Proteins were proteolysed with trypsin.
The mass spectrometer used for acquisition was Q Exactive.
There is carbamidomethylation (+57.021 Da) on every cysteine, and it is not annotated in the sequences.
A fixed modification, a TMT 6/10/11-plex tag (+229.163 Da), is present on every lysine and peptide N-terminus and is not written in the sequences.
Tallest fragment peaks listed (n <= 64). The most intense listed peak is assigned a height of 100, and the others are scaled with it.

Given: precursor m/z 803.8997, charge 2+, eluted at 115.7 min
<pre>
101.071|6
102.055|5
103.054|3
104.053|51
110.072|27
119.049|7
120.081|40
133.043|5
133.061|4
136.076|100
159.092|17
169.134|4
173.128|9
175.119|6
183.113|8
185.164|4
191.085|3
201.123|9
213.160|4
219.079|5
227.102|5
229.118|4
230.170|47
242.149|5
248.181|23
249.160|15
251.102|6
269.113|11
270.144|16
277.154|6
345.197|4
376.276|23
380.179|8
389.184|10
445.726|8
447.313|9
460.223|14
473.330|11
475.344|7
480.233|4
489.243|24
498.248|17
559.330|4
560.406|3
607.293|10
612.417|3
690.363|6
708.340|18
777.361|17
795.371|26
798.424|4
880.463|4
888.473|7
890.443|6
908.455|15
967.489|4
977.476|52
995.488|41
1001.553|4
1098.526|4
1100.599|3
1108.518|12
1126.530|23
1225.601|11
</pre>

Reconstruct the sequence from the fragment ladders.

The precursor sits at m/z 803.8997 with charge 2+, so the neutral mass is 1605.785 Da.

b series from the N-terminal end, starting value H+ (1.007):
b1 345.197: +344.190 = D with the terminal +229.16
b2 460.223: +115.026 = D
b3 607.293: +147.070 = F
b4 708.340: +101.047 = T
b5 795.371: +87.031 = S
b6 908.455: +113.084 = L/I
b7 995.488: +87.033 = S
b8 1126.530: +131.042 = M
b9 1225.601: +99.071 = V
Taking water and the last b ion from MH+ leaves 363.18 = an unresolved gap

Result: DDFTSLSMV<gap 363.18>, incomplete where a mass is shown. L = Leu or Ile.

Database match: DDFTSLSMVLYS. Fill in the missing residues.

LYS weighs 363.179, for the gap of 363.18.
The whole peptide comes to 1605.780 Da, against 1605.785 measured.

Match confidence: very high
Ions assigned:
104.053  immonium M
120.081  immonium F
136.076  immonium Y
173.128  SL-CO internal
183.113  SL-H2O internal
185.164  VL-CO internal
191.085  SM-CO internal
201.123  SL internal
213.160  VL internal
219.079  SM internal
230.170  cleaved tag
249.160  LY-CO internal
251.102  y2-H2O
269.113  y2
277.154  LY internal
345.197  b1
460.223  b2
607.293  b3
708.340  b4
777.361  b5-H2O
795.371  b5
880.463  a6
890.443  b6-H2O
908.455  b6
967.489  a7
977.476  b7-H2O
995.488  b7
1108.518  b8-H2O
1126.530  b8
1225.601  b9